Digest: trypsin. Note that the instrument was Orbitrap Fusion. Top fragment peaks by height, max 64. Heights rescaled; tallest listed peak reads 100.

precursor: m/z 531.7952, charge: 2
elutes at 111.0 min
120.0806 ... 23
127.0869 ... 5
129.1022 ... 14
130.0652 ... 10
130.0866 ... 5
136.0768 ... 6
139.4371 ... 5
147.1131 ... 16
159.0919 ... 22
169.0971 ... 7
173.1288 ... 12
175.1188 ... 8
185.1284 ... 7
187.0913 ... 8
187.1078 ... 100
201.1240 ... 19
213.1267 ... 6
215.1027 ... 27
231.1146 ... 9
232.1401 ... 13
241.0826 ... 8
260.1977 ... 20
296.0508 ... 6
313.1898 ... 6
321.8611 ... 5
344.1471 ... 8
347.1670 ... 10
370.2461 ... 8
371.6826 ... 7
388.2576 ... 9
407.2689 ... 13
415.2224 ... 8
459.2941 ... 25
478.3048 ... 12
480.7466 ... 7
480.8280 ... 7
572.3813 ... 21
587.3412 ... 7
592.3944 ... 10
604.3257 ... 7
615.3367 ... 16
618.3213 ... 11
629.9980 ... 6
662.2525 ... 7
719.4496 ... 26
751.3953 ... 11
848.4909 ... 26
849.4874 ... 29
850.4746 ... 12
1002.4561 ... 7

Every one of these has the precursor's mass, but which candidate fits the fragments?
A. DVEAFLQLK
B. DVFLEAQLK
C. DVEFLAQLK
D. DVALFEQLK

Result: C, DVEFLAQLK. How many b and y ions does each candidate match? 7 for A, 6 for B, 9 for C and 5 for D.

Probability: 99%
Fragment matches: 147.1131: y1 | 260.1977: y2 | 388.2576: y3 | 459.2941: y4 | 572.3813: y5 | 719.4496: y6 | 848.4909: y7 | 215.1027: b2 | 344.1471: b3 | 129.1022: y1-H2O | 130.0866: y1-NH3 | 370.2461: y3-H2O | 187.1078: a2 | 185.1284: LA internal | 313.1898: LAQ internal | 120.0806: Imm-F